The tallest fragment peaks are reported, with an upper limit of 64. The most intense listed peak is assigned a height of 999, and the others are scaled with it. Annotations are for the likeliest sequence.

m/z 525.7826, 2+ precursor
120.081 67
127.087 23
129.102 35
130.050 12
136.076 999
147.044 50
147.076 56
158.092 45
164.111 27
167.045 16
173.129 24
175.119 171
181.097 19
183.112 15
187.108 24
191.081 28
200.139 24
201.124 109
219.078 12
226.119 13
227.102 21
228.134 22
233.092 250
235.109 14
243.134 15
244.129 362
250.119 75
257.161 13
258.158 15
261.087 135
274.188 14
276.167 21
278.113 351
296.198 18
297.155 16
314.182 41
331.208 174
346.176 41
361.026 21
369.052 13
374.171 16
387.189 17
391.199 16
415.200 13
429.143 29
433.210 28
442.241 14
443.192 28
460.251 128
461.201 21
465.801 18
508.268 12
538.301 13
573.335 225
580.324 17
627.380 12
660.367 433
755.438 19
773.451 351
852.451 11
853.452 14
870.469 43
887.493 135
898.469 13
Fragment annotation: 136.076: Imm-Y | 158.092: y1-NH3 | 173.129: int. LS-CO | 175.119: y1 | 183.112: int. LS-H2O | 200.139: int. NL-CO | 201.124: int. LS | 228.134: int. NL | 243.134: int. LE | 250.119: a2 | 257.161: y2-NH3 | 261.087: b2-NH3 | 274.188: y2 | 278.113: b2 | 314.182: y3-NH3 | 331.208: y3 | 374.171: b3-NH3 | 387.189: int. SLEG | 391.199: b3 | 442.241: y4-H2O | 460.251: y4 | 461.201: b4-NH3 | 573.335: y5 | 660.367: y6 | 755.438: y7-H2O | 773.451: y7 | 870.469: y8-NH3 | 887.493: y8
First choice: YNLSLEGVR, secure, 99%
Chemical formula: C46H75N13O15
Theoretical neutral mass: 1049.5506 Da
Error: +0.1 ppm
Matched intensity: 72%
Backbone bonds with an ion: 8 of 8
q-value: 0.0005
Source protein: dynamin GTPase (PTSG_06130, F2UC13)
Protein's organism: Salpingoeca rosetta
Stretches of unproven order: none

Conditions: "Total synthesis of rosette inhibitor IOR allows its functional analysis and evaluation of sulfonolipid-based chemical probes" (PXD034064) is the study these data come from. Proteins were digested with trypsin.